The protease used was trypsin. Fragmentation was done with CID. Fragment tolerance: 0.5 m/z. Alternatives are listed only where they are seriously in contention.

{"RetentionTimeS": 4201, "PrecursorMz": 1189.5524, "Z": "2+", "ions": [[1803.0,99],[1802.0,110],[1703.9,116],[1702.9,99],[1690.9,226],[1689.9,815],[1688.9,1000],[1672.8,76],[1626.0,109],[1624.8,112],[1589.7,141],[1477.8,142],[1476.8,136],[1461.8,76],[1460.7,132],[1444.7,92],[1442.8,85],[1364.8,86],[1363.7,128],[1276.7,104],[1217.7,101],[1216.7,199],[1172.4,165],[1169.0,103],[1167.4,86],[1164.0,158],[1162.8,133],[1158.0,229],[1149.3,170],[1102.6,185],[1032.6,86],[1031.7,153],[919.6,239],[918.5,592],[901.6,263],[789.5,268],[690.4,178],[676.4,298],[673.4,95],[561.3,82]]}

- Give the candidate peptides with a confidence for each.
  FEDGQLPDLM(ox)NAIEIDNNGTR
Conf.: 0.99
Runners-up: none found

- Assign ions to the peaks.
  y5 561.3; b6-NH3 673.4; y6 676.4; b6 690.4; y7 789.5; y16 2+ 901.6; y8 918.5; y8 isotope 919.6; y9 1031.7; y9 isotope 1032.6; y10 1102.6; y11 1216.7; y11 isotope 1217.7; b11 1276.7; y12 1363.7; y12 isotope 1364.8; b13-H2O 1442.8; b13 1460.7; b13 isotope 1461.8; y13 1476.8; y13 isotope 1477.8; b14 1589.7; y15 1688.9; y15 isotope 1689.9; b15 1702.9; b15 isotope 1703.9; y16 1802.0; y16 isotope 1803.0

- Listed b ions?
  b6, b11, b13, b14 and b15.

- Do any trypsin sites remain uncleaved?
  There are none.

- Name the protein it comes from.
  ATP synthase subunit beta (atpD, A0A1M6BYC6, Butyrivibrio fibrisolvens), residues 21 to 41.